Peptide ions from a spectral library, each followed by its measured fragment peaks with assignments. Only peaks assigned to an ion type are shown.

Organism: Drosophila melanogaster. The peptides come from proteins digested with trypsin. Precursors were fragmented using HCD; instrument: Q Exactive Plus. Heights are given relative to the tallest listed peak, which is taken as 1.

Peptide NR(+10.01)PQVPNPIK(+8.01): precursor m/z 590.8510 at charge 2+
[
84.0451|0.20 Q-NH3 immonium;
86.0972|0.88 L/I immonium;
87.0561|0.08 a1;
101.0715|0.19 Q immonium;
137.1167|1.00 y1-H2O;
155.1272|0.59 y1;
264.1332|0.13 b2-NH3;
281.1599|0.11 b2;
365.2646|0.39 y3;
408.7218|0.34 b7++;
457.2482|0.27 b8++;
577.3422|0.09 a5;
582.3428|0.11 precursor-NH3++;
605.3405|0.42 b5;
816.4359|1.00 b7;
900.5404|0.11 y8;
1026.5741|0.22 b9
]
Posterior probability: 98%

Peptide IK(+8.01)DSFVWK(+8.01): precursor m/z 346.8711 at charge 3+
[
86.0972|1.00 L/I immonium;
88.0401|0.02 D immonium;
120.0812|0.42 F immonium;
137.1167|0.32 y1-H2O;
155.1272|0.32 y1;
159.0919|0.17 W immonium;
175.0717|0.02 internal-DS-CO;
203.0667|0.04 internal-DS;
220.6414|0.07 y3++;
235.1084|0.02 internal-SF;
250.2012|0.02 b2;
252.1434|0.03 internal-K(+8.01)D;
258.1604|0.07 internal-VW-CO;
286.1554|0.11 internal-VW;
323.1985|0.03 y2-H2O;
324.1797|0.10 y2-NH3;
332.1244|0.03 internal-DSF-H2O;
341.2067|0.54 y2;
350.1348|0.03 internal-DSF;
365.2274|0.02 b3;
440.2751|0.28 y3;
452.2612|0.02 b4;
463.2600|0.18 y7++;
486.2442|0.06 internal-K(+8.01)DSF;
581.3160|0.04 b5-H2O;
587.3433|0.03 y4;
599.3284|0.11 b5;
674.3760|0.03 y5;
789.4029|0.06 y6
]
Posterior probability: 99%

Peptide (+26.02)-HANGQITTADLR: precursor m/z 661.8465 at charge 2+
[
101.0715|0.02 Q immonium;
110.0718|0.19 H immonium;
136.0871|0.15 a1;
158.0925|0.01 y1-NH3;
164.0821|0.20 b1;
175.1191|0.07 y1;
186.0875|0.13 internal-AN;
207.1243|0.09 a2;
235.1192|0.32 b2;
271.1770|0.02 y2-NH3;
288.2032|1.00 y2;
299.1714|0.03 internal-GQI;
321.1669|0.01 a3;
349.1621|0.11 b3;
403.2314|0.02 y3;
406.1839|0.04 b4;
534.2427|0.07 b5;
575.3134|0.03 y5;
619.3324|0.01 a6;
647.3263|0.06 b6;
653.3311|0.23 precursor-NH3++;
676.3639|0.08 y6;
748.3701|0.02 b7;
789.4468|0.06 y7;
917.5086|0.03 y8;
920.4623|0.02 b9;
956.5103|0.02 y9-H2O;
974.5268|0.09 y9;
1017.4733|0.02 b10-H2O;
1018.4608|0.04 b10-NH3;
1035.4858|0.43 b10;
1071.5416|0.01 y10-NH3;
1088.5704|0.23 y10;
1148.5615|0.02 b11;
1159.6075|0.10 y11
]
Posterior probability: 85%